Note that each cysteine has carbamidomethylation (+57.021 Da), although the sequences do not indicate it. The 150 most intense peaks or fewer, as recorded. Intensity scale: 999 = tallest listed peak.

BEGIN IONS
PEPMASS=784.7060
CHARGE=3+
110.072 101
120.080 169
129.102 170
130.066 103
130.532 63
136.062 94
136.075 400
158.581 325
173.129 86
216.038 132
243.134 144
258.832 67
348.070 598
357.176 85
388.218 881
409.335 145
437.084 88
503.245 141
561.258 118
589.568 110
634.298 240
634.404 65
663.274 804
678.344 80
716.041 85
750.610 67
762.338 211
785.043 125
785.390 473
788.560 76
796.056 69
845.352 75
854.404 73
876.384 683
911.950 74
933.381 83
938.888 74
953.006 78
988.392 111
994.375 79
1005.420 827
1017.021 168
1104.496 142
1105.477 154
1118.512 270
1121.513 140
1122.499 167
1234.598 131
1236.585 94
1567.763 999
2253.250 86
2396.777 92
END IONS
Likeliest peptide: ISYTDAEGNLGLLENVCDPSGK
Match probability: 0.90
Also possible: none
Modifications: only the fixed ones; Backbone bonds with an ion: 8 of 21; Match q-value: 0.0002; Organism: Homo sapiens; Neutral mass: 2351.096 Da; Residues whose order the peaks leave open: I1-G11, P19-K22
Assigned peaks: y1-H2O = 129.102, imm. Y = 136.075, a2 = 173.129, int LE = 243.134, int LEN = 357.176, y4 = 388.218, y5 = 503.245, y6 = 663.274, y7 = 762.338, y8 = 876.384, b9-H2O = 933.381, y9-NH3 = 988.392, y9 = 1005.420, b11-NH3 = 1104.496, y10 = 1118.512, b11 = 1121.513, b12 = 1234.598

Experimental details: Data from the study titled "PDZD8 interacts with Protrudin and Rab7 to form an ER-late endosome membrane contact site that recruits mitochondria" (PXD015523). Source species: Homo sapiens. Sample conditions: strain: HCT116; material: cells; treatment: DSP crosslinking; extract: immunoprecipitation, on-bead tryptic digest. enzyme=trypsin. Tandem mass spectra were obtained on Q Exactive Plus. Fragments with a clear isotope pattern were recalculated as singly charged ions.